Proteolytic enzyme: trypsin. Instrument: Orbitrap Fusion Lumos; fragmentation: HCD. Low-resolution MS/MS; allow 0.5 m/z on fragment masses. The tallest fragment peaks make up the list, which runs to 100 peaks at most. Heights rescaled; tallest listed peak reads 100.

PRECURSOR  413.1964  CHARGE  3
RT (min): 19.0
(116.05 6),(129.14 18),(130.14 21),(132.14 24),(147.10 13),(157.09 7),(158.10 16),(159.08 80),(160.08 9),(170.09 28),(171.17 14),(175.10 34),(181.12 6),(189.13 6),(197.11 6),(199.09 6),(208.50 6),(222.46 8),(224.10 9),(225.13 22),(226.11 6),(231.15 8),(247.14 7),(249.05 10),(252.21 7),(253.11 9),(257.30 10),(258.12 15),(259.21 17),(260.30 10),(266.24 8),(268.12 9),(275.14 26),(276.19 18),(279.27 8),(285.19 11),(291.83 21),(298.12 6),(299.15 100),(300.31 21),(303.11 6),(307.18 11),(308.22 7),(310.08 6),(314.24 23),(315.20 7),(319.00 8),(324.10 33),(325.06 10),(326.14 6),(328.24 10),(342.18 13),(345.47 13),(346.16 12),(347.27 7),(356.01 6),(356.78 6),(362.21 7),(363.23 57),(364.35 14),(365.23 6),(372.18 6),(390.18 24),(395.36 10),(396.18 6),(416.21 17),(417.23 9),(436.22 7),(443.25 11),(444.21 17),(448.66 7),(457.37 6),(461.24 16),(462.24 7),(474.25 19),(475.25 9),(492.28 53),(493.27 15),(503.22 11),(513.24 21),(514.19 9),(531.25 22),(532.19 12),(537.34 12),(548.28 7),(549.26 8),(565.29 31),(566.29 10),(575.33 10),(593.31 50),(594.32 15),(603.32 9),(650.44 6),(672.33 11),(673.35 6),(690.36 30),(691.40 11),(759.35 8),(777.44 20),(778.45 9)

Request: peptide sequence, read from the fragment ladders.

The neutral mass of the precursor (m/z 413.1964, 3+) is 1236.567 Da.

The y ions, taken from the C-terminus, build up from water plus a proton (19.018):
y1 175.10: +156.08 = R
y2 276.19: +101.09 = T
y3 363.23: +87.04 = S
y4 492.28: +129.05 = E
y5 593.31: +101.03 = T
y6 690.36: +97.05 = P
y7 777.44: +87.08 = S
From the final y ion to the whole peptide (MH+): 460.13 = a gap of unknown composition

b fragments, read from the N-terminus, starting with one proton (1.007):
b2 324.10: +323.09 = a gap that could be C(+57.02) + Y, or H + W
b3 461.24: +137.14 = H
b4 548.28: +87.04 = S

Together the steps give [323.09]HSPTESTR, with each open stretch written as its mass.

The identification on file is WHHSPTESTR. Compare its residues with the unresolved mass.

323.09 = WH (calculated 323.138)
The whole peptide comes to 1236.564 Da, against 1236.567 measured.

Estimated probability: 0.99
Ion assignments: 159.08: immonium W; 363.23: y3; 492.28: y4; 593.31: y5; 175.10: y1; 324.10: b2; 690.36: y6; 777.44: y7; 474.25: y4-H2O; 276.19: y2; 259.21: y2-NH3; 461.24: b3; 158.10: y1-NH3; 493.27: y4 iso1; 594.32: y5 iso1; 364.35: y3 iso1; 346.16: y3-NH3 or y6(2+); 443.25: b3-H2O; 691.40: y6 iso1; 778.45: y7 iso1; 231.15: b3(2+); 548.28: b4; 157.09: y1-H2O; 462.24: b3 iso1